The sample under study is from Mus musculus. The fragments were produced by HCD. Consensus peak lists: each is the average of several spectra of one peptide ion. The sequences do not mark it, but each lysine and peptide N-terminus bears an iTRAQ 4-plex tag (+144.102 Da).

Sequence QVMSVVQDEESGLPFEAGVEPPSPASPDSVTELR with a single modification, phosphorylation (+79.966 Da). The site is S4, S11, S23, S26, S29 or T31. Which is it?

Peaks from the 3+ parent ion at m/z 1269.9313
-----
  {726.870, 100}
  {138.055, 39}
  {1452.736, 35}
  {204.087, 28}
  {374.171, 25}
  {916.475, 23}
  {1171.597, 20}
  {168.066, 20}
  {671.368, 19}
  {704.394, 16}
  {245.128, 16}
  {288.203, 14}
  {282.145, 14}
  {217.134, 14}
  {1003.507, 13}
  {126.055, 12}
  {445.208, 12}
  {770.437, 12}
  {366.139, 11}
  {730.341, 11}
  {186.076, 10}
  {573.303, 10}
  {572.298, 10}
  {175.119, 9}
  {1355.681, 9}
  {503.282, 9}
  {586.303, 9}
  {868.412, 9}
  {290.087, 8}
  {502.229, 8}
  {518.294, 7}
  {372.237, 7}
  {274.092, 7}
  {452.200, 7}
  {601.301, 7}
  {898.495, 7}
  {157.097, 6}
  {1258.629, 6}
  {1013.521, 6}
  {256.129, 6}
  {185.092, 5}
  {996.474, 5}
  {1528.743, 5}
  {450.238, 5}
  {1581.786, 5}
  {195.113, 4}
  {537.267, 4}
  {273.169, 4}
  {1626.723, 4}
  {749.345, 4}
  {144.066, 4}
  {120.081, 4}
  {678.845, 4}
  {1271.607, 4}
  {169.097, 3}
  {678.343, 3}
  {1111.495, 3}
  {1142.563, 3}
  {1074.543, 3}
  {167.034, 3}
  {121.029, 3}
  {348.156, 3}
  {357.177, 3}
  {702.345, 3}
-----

The modification sits at S4, so the peptide is QVMS[Phospho]VVQDEESGLPFEAGVEPPSPASPDSVTELR. Modification at S4 explains b6 at 868.412, b7 at 996.474 and b8 at 1111.495; modification at S11 does not. The site that agrees with y14++ at 726.870, y13 at 1355.681 and y14 at 1452.736 is S4 and not S23. For y14++ at 726.870, y11 at 1171.597 and y14 at 1452.736, S4 gives a match and placement on S26 gives none.

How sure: very strong
Peak labels: {"y14++": 726.870, "y14": 1452.736, "internal PFE": 374.171, "y8": 916.475, "y11": 1171.597, "b5-H3PO4": 671.368, "y6": 704.394, "internal PF": 245.128, "y2": 288.203, "internal PPS": 282.145, "internal PF-CO": 217.134, "y9": 1003.507, "internal PFEA": 445.208, "b6-H3PO4": 770.437, "internal S[Phospho]VV": 366.139, "b4-H3PO4": 572.298, "y1": 175.119, "y13": 1355.681, "b3": 503.282, "y11++": 586.303, "b6": 868.412, "internal PFEAG": 502.229, "y4": 518.294, "b2": 372.237, "internal PFEAGV": 601.301, "b7-H3PO4": 898.495, "internal GV": 157.097, "y12": 1258.629, "b8-H3PO4": 1013.521, "internal SPA": 256.129, "internal PS": 185.092, "b7": 996.474, "b13-H3PO4": 1528.743, "internal PPSPA": 450.238, "y15": 1581.786, "internal PP": 195.113, "internal PPSPAS": 537.267, "b1": 273.169, "b13": 1626.723, "Imm-F": 120.081, "y13++ isotope": 678.845, "b10-H3PO4": 1271.607, "internal PA": 169.097, "y13++": 678.343, "b8": 1111.495, "b9-H3PO4": 1142.563, "y10": 1074.543, "internal FEA": 348.156, "internal EAGV": 357.177}